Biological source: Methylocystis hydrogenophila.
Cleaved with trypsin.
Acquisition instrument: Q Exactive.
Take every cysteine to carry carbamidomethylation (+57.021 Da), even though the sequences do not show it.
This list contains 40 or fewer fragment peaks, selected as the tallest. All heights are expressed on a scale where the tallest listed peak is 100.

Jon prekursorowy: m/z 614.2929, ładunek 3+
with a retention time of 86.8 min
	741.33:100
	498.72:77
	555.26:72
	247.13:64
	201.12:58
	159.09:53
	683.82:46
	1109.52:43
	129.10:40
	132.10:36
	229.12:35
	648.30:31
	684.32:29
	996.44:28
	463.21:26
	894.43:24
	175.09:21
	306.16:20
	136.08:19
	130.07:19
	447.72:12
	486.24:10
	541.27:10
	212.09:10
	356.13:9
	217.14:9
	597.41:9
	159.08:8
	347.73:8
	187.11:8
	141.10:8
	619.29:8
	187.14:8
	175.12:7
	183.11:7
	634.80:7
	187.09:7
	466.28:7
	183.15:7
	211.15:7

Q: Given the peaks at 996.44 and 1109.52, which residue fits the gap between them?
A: gap=113.08; residue=leucine or isoleucine (L/I); residue mass=113.08

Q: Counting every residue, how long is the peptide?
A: 17 residues long.

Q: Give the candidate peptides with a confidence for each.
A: KEDAASDHAAIWADIDL (99%)

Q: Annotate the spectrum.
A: 132.10 = y_1, 159.09 = Imm-W, 187.09 = b_3^2, 229.12 = y_2-H2O, 247.13 = y_2, 463.21 = b_9^2, 486.24 = int IWAD, 498.72 = b_10^2, 555.26 = b_11^2, 648.30 = b_12^2, 683.82 = b_13^2, 741.33 = b_14^2, 996.44 = b_10, 1109.52 = b_11

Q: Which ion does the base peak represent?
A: m/z 741.33: b_14^2, the first 14 residues (KEDAASDHAAIWAD), charge 2+.